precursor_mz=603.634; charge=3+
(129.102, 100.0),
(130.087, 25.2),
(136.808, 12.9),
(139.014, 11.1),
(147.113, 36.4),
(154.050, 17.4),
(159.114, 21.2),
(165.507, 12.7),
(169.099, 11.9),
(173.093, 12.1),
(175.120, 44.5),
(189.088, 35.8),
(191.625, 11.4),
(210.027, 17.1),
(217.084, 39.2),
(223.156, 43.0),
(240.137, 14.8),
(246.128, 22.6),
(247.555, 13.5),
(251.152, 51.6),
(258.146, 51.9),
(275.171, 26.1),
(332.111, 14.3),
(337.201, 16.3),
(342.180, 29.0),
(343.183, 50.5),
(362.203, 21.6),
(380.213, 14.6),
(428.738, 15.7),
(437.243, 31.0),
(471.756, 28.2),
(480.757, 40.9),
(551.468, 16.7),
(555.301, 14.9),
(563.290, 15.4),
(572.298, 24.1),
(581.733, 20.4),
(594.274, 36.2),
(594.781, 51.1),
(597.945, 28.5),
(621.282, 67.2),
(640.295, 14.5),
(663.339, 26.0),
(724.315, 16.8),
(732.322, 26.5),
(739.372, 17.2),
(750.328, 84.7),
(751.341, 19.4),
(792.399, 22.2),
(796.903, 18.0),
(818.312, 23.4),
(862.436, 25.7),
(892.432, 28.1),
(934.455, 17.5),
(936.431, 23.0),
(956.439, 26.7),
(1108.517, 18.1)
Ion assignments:
- 147.113: y1+
- 275.171: y2+
- 621.282: y6+
- 750.328: y7+
- 936.431: y9+
- 1108.517: y11+
- 437.243: b8++
- 480.757: b9++
- 129.102: y1-H2O+
- 130.087: y1-NH3+
- 258.146: y2-NH3+
- 732.322: y7-H2O+
- 471.756: b9-H2O++
Sequences that fit:
* NKHHALTASVEGSSDQK, 90%
Modified residues: none | Share of listed intensity explained: 35% | Backbone bonds with an ion: 7 of 16 | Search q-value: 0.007 | Protein: UDP-N-acetylglucosamine transferase subunit ALG13 (Alg13, Q9D8C3) | Location: 389-405 | Neutral mass: 1807.880 Da

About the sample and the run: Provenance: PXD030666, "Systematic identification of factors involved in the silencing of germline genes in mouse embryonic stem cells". Sample from Mus musculus. Lysis in Tris/NaCl/Triton buffer with sonication; anti-USP7 immunoprecipitation on Protein A/G magnetic beads; SDS elution; trypsin digestion; nanoLC-MS/MS on EASY-nLC 1000 coupled to a Q Exactive Plus. Recorded for this sample: material: embryonic stem cells; genotype: Usp7 knockout; treatment: anti-USP7 immunoprecipitation; extract: USP7 immunoprecipitate. The protein sample was treated with trypsin for digestion. What were the spectra measured on? Q Exactive Plus.